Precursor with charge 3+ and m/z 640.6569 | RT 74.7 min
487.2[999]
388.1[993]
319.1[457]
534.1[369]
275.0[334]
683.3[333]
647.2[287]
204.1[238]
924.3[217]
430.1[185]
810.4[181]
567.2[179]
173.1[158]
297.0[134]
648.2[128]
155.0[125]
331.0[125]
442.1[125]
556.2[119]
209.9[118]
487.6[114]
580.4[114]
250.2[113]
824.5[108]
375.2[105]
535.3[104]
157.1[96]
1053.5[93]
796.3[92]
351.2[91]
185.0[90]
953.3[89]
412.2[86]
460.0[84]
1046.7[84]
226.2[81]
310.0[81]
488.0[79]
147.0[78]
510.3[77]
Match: (+57.02)-C(+57.02)GLVPVLAENYLSQDGK
Assignment confidence: 75%
Observed mass: 1918.949 Da
Assigned peaks: 147.0 is y1; 204.1 is y2; 275.0 is b2; 319.1 is y3; 388.1 is b3; 430.1 is y4-NH3; 487.2 is b4; 534.1 is y5; 535.3 is y5 13C; 556.2 is b10²⁺ or a5; 647.2 is y6; 648.2 is y6 13C; 683.3 is b6; 796.3 is b7; 810.4 is y7; 924.3 is y8; 1053.5 is y9

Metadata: Protease: trypsin. Fragmentation method: HCD. MS2 resolution: low (0.5 m/z tolerance).